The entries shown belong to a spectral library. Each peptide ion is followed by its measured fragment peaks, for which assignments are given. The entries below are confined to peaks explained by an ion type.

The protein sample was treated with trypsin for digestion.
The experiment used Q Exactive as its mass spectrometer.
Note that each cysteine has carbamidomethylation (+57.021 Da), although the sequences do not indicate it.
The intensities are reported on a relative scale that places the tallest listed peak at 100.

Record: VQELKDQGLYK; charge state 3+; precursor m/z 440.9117
101.072 6 Imm-Q
102.056 9 Imm-E
129.103 100 y1-H2O
130.086 36 y1-NH3
136.076 87 Imm-Y
147.113 45 y1
228.135 8 b2
301.115 18 int(DQG)
310.176 35 y2
414.200 5 int(DQGL)
426.233 3 y7++
480.282 11 y4
591.311 7 y5-NH3
602.324 3 y10-H2O++
608.340 5 y5
723.367 27 y6
851.457 13 y7
1204.622 12 y10-NH3
Reliability: confident, 99%

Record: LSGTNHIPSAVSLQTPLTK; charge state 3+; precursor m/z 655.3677
101.070 10 Imm-Q
110.072 23 Imm-H
130.086 8 y1-NH3
147.113 20 y1
173.129 53 a2
183.113 7 b2-H2O
183.149 11 int(IP-CO)
185.092 8 int(PS)
187.108 8 int(VS)
201.124 27 b2
211.144 12 int(IP)
212.104 7 int(QT-H2O)
215.139 9 int(LT)
230.114 8 int(QT)
230.151 9 a3
238.119 10 int(PSA-H2O)
248.161 38 y2
256.129 5 int(PSA)
294.181 6 int(TPL-H2O)
312.193 19 int(TPL)
410.179 12 int(GTNH)
440.288 7 y4-H2O
458.298 100 y4
559.346 39 y5
582.303 21 a6
592.283 11 b6-H2O
610.296 70 b6
670.379 21 y6-NH3
687.403 26 y6
695.389 19 a7
723.380 76 b7
800.482 11 y7
887.522 53 y8
978.507 18 b10
1241.703 20 y12
Reliability: confident, 99%

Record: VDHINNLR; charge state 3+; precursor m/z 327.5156
110.072 100 Imm-H
112.087 8 Imm-R-NH3
158.093 11 y1-NH3
175.120 49 y1
200.140 5 int(IN-CO)
223.156 15 int(HI-CO)
225.098 28 int(DH-CO)
228.135 5 int(IN)
229.094 5 int(NN)
251.151 7 int(HI)
253.094 81 int(DH)
271.177 5 y2-NH3
288.204 10 y2
334.152 4 b3-H2O
342.180 4 int(INN)
352.162 10 b3
366.179 7 int(DHI)
385.220 6 y3-NH3
402.248 6 y3
441.232 2 y7++
480.224 2 int(DHIN)
499.264 12 y4-NH3
516.291 33 y4
612.347 10 y5-NH3
629.375 42 y5
766.432 9 y6
864.442 3 y7-NH3
Reliability: confident, 99%

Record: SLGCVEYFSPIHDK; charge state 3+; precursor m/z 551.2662
102.055 16 Imm-E
110.072 47 Imm-H
120.081 91 Imm-F
129.103 44 y1-H2O
130.086 21 y1-NH3
136.076 41 Imm-Y
147.113 21 y1
173.129 100 a2
183.113 18 b2-H2O
190.065 4 int(GC-CO)
201.124 22 b2
218.059 29 int(GC)
229.119 6 int(VE)
240.133 4 b3-H2O
253.094 10 int(HD)
258.146 7 b3
262.140 6 y2
399.200 24 y3
609.337 13 y5
Reliability: confident, 99%